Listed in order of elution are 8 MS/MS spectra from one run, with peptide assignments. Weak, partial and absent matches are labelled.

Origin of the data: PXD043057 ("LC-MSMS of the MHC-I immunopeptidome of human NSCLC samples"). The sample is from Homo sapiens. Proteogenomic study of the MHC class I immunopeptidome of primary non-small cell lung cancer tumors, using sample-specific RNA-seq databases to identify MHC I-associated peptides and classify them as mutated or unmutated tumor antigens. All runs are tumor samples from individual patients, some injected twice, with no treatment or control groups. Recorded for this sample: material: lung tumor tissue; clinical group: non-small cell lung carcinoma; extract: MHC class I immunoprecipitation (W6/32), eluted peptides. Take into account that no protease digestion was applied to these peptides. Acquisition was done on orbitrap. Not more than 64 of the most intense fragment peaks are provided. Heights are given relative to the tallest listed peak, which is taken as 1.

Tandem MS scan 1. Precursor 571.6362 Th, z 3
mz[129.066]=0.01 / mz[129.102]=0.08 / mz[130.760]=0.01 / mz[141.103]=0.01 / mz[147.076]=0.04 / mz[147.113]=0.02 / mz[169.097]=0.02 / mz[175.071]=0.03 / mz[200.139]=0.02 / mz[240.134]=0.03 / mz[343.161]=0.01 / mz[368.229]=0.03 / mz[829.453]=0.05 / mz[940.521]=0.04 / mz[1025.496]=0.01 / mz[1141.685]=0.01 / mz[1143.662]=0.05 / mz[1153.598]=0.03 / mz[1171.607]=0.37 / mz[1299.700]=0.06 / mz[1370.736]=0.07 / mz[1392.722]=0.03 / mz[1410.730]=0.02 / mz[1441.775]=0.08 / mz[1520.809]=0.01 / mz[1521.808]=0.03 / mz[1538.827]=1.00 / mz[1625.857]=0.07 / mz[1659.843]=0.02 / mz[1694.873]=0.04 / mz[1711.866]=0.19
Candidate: SSPAAKPGSTPSRPSSAK [90%]
Cleavages seen: 8 of 17
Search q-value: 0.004
From protein: Microtubule-associated protein RP/EB family member 2 (MAPRE2, Q15555)
Neutral mass: 1711.887 Da
Marked peaks:
  147.113 y1 +K
  829.453 y8
  1171.607 y12
  1299.700 y13 +K
  1370.736 y14 +A
  1441.775 y15 +A
  1538.827 y16 +P
  1625.857 y17 +S
  175.071 b2 +SS
  343.161 b4 +PA
  129.102 y1-H2O
  200.139 y2-H2O
  1153.598 y12-H2O
  1520.809 y16-H2O
  1521.808 y16-NH3
  147.076 a2
  141.103 internal PA-CO
  169.097 internal PA
  240.134 internal PAA
  368.229 internal PAAK

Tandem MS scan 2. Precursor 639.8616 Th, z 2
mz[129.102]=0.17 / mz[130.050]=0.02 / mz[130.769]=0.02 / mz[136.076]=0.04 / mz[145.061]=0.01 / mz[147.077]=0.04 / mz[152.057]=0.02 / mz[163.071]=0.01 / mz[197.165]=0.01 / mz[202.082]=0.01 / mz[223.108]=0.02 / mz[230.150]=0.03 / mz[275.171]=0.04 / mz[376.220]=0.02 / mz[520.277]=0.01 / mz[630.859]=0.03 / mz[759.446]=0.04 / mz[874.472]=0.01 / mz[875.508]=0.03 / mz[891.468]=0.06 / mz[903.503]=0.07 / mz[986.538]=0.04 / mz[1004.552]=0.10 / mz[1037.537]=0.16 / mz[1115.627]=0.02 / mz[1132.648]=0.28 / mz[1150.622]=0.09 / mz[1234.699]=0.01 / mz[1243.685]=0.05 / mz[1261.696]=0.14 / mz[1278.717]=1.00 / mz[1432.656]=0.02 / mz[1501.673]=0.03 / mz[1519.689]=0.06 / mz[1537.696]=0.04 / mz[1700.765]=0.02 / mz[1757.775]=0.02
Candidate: KIYDRQVTKQ [99%]
Cleavages seen: 7 of 9
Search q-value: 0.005
From protein: Transcriptional regulator ATRX (ATRX, P46100)
Neutral mass: 1277.709 Da
Marked peaks:
  147.077 y1 +Q
  275.171 y2 +K
  376.220 y3 +T
  759.446 y6 +RQV
  874.472 y7 +D
  1037.537 y8 +Y
  1150.622 y9 +I
  520.277 b4
  903.503 b7 +RQV
  1004.552 b8 +T
  1132.648 b9 +K
  130.050 y1-NH3
  986.538 b8-H2O
  1115.627 b9-NH3
  875.508 a7
  630.859 parent-H2O++
  1278.717 parent
  136.076 Y immonium

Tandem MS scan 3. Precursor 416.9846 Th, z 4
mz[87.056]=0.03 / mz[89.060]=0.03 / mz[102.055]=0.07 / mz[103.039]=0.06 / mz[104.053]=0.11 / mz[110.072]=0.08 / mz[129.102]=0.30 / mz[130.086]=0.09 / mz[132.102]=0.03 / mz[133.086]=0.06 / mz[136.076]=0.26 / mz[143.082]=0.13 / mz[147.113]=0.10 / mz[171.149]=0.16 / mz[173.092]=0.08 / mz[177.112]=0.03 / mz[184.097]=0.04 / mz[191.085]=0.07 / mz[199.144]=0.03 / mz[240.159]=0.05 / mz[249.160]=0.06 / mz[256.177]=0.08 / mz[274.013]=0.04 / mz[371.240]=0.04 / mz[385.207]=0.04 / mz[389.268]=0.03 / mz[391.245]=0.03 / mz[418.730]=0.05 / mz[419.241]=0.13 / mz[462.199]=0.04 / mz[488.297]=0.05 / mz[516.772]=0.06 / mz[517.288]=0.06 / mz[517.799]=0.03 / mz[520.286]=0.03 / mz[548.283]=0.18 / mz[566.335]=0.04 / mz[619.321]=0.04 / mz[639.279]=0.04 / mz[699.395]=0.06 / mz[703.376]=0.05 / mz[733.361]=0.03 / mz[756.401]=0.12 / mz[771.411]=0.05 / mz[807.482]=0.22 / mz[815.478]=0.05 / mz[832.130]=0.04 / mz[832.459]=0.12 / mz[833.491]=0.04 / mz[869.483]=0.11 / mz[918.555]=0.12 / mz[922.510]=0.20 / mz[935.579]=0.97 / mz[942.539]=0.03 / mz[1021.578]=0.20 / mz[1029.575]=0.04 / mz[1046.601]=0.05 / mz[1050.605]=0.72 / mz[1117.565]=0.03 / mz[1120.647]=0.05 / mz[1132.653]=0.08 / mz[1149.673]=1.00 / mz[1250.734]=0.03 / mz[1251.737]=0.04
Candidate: RVYEANVEKMGIKK [98%]
Cleavages seen: 7 of 13
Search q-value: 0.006
From protein: Arf-GAP with coiled-coil, ANK repeat and PH domain-containing protein 2 (ACAP2, Q15057)
Neutral mass: 1663.909 Da
Marked peaks:
  147.113 y1 +K
  833.491 y7
  1046.601 y9 +NV
  256.177 b2 +RV
  419.241 b3 +Y
  548.283 b4 +E
  619.321 b5 +A
  733.361 b6 +N
  129.102 y1-H2O
  130.086 y1-NH3
  815.478 y7-H2O
  1029.575 y9-NH3
  391.245 a3
  520.286 a4
  87.056 N immonium
  102.055 E immonium
  104.053 M immonium
  136.076 Y immonium

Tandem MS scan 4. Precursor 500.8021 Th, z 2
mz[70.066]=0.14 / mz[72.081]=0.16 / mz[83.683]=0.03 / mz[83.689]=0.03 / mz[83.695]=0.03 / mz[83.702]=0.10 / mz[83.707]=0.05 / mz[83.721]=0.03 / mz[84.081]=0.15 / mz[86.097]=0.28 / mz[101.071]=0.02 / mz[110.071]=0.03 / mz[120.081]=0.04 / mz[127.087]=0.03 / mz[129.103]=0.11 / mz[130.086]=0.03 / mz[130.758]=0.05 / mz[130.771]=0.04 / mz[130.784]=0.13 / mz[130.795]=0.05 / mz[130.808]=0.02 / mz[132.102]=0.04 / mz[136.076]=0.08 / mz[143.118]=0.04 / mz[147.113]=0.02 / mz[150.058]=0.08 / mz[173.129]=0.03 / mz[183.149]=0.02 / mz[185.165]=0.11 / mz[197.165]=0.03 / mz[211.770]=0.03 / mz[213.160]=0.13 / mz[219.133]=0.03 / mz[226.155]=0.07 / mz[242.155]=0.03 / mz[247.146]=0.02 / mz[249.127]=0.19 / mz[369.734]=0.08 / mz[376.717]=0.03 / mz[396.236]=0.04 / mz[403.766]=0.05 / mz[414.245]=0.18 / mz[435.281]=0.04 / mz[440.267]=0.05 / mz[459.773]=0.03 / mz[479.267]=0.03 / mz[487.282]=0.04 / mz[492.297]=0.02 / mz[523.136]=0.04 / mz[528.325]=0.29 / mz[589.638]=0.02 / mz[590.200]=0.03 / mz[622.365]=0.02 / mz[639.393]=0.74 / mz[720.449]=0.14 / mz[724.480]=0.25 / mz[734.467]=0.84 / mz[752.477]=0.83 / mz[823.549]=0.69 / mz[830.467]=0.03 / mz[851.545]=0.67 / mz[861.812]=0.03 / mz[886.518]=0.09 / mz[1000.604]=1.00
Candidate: RVASPKLVM [85%]
Cleavages seen: 4 of 8
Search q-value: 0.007
From protein: RNA-splicing ligase RtcB homolog (RTCB, Q9Y3I0)
Neutral mass: 999.590 Da
Marked peaks:
  150.058 y1 +M
  249.127 y2 +V
  414.245 b4
  639.393 b6 +PK
  752.477 b7 +L
  851.545 b8 +V
  396.236 b4-H2O
  247.146 b5-H2O++
  622.365 b6-NH3
  734.467 b7-H2O
  724.480 a7
  823.549 a8
  185.165 internal LV-CO
  213.160 internal LV
  226.155 internal PK
  70.066 P immonium
  72.081 V immonium
  84.081 K-NH3 immonium
  86.097 L/I immonium

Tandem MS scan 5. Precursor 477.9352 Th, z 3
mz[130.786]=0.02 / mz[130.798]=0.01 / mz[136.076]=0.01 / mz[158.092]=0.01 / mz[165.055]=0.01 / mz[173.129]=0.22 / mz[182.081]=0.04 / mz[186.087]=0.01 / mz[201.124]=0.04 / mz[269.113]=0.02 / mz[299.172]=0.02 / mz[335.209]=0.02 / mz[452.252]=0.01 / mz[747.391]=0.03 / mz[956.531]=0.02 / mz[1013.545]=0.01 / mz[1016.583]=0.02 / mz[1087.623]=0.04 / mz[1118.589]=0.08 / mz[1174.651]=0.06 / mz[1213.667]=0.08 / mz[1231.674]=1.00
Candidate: SLGSALRPSTSRSL [98%]
Cleavages seen: 7 of 13
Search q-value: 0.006
From protein: Vimentin (VIM, P08670)
Neutral mass: 1430.784 Da
Marked peaks:
  747.391 y7
  452.252 y8++ +R
  1016.583 y9 +L
  1087.623 y10 +A
  1174.651 y11 +S
  1231.674 y12 +G
  201.124 b2 +SL
  1213.667 b12
  173.129 a2

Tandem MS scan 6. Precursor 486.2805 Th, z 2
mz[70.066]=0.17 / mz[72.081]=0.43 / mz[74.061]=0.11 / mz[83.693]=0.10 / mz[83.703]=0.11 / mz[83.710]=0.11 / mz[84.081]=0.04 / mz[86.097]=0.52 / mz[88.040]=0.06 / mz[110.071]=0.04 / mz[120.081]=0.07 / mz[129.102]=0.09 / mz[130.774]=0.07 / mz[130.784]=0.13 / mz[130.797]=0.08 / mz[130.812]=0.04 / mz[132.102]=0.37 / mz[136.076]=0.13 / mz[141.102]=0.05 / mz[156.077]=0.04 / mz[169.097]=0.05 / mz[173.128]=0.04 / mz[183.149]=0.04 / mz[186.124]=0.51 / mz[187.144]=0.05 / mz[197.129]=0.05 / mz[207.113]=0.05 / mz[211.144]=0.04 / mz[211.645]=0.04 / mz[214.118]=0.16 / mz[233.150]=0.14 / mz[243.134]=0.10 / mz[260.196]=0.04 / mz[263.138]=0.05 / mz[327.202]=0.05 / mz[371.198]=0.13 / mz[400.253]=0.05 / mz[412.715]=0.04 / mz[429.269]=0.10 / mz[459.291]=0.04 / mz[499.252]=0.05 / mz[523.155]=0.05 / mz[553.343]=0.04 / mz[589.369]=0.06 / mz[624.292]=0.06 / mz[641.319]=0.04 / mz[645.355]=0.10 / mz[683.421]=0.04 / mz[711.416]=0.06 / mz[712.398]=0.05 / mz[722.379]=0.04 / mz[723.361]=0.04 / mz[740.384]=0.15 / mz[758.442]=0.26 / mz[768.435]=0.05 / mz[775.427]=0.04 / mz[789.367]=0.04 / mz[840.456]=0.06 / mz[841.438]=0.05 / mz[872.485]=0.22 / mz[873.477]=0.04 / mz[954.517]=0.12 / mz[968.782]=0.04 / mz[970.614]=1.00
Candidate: not identified
Neutral mass: 970.546 Da

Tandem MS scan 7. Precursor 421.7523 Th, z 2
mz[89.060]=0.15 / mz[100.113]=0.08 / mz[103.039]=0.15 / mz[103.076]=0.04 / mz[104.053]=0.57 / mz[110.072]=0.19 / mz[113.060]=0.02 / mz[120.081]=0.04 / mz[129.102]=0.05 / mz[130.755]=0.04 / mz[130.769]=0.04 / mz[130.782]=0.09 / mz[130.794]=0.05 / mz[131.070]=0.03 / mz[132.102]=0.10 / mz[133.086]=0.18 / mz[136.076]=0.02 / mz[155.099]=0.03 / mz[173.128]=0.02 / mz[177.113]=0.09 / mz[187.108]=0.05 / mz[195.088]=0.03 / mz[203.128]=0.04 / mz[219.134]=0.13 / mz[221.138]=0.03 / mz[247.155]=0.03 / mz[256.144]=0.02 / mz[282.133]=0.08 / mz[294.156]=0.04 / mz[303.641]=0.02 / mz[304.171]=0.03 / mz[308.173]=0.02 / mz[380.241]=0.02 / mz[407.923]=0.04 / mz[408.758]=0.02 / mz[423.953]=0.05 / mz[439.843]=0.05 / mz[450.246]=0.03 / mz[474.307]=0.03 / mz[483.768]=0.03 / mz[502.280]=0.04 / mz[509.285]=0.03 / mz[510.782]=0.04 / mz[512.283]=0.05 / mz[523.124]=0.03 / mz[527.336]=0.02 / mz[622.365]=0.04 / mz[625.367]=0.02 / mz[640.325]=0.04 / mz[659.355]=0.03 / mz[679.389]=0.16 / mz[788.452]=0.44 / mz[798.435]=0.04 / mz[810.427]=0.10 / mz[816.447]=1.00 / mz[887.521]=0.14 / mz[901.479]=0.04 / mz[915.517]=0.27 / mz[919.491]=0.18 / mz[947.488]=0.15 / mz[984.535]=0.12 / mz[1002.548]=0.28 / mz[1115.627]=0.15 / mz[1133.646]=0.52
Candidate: not identified
Neutral mass: 841.490 Da

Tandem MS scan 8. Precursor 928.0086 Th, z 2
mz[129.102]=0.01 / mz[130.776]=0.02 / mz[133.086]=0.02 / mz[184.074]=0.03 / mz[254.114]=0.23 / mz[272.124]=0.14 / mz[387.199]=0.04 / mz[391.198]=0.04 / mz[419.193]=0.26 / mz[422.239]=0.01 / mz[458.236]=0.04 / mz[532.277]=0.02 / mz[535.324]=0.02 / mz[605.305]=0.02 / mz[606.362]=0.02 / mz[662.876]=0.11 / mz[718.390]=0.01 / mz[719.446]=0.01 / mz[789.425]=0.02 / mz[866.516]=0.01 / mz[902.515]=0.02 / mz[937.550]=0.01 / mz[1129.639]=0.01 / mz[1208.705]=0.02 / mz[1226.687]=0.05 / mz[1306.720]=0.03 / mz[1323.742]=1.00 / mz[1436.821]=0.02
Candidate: [Acetyl]-TQFLPPNLLALFAPRD [99%]
Cleavages seen: 11 of 15
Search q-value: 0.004
From protein: U1 small nuclear ribonucleoprotein 70 kDa (SNRNP70, P08621)
Neutral mass: 1854.003 Da
Marked peaks:
  387.199 y3 +PRD
  458.236 y4 +A
  605.305 y5 +F
  718.390 y6 +L
  789.425 y7 +A
  902.515 y8 +L
  1129.639 y10 +NL
  1226.687 y11 +P
  1323.742 y12 +P
  1436.821 y13 +L
  272.124 b2 +[Acetyl]-TQ
  419.193 b3 +F
  532.277 b4 +L
  1306.720 y12-NH3
  254.114 b2-H2O
  391.198 a3
  422.239 internal LPPN
  535.324 internal PPNLL
  606.362 internal PPNLLA